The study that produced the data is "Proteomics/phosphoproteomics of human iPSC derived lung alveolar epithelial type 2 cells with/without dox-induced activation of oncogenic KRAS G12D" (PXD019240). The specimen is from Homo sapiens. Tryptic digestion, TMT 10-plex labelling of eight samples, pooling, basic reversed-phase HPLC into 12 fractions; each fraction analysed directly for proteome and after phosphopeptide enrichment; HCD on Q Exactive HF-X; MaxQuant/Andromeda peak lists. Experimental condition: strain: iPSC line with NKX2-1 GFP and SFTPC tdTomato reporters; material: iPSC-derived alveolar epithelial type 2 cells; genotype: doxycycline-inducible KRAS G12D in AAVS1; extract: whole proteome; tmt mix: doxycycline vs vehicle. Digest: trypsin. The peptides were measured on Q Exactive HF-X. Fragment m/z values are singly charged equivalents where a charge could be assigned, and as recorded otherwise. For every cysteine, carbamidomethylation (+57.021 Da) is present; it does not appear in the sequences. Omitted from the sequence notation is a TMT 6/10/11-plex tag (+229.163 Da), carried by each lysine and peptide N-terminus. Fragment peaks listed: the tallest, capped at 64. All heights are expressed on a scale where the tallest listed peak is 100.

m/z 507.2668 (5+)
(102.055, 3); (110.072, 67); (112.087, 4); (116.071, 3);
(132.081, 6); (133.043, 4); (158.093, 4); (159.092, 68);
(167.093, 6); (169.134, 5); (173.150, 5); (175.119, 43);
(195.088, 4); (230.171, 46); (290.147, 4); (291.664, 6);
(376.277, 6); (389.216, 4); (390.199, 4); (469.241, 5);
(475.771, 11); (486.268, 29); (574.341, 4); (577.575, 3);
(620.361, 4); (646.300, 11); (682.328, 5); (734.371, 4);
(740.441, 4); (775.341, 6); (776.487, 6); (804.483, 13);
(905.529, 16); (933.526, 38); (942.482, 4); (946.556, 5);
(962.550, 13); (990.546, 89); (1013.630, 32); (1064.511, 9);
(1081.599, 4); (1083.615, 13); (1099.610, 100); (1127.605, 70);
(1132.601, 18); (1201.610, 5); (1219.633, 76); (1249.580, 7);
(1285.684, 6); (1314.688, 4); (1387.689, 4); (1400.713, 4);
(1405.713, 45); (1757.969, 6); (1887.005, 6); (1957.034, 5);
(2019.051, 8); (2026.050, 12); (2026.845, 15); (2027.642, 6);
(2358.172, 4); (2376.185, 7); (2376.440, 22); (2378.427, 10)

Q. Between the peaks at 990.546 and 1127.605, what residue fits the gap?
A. It works out to 137.059, which fits histidine (H) (residue mass 137.059).

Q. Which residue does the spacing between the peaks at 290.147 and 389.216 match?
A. They sit 99.069 apart, and that matches valine (V) (residue mass 99.068).

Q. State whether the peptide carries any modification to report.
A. No, none to report.

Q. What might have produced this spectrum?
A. CGKEGHWSKECPVDR, probability 99%

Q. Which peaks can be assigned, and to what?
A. 1099.610 (a6) | 990.546 (b5) | 1219.633 (y8) | 1127.605 (b6) | 159.092 (Imm-W) | 110.072 (Imm-H) | 230.171 (intact tag) | 1405.713 (y9) | 175.119 (y1) | 933.526 (b4) | 486.268 (y4) | 1132.601 (y7) | 905.529 (a4) | 962.550 (a5) | 804.483 (b3) | 646.300 (y5) | 167.093 (internal GH-CO) | 1757.969 (b9) | 1887.005 (b10) | 775.341 (y6) | 776.487 (a3) | 469.241 (y9 3+) | 158.093 (y1-NH3) | 290.147 (y2) | 195.088 (internal GH) | 1400.713 (b8) | 389.216 (y3) | 734.371 (internal SKEC) | 133.043 (Imm-C(cam)) | 574.341 (internal SKE) | 112.087 (Imm-R-NH3) | 390.199 (b1) | 102.055 (Imm-E)

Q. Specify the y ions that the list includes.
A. y1, y2, y3, y4, y5, y6, y7, y8 and y9.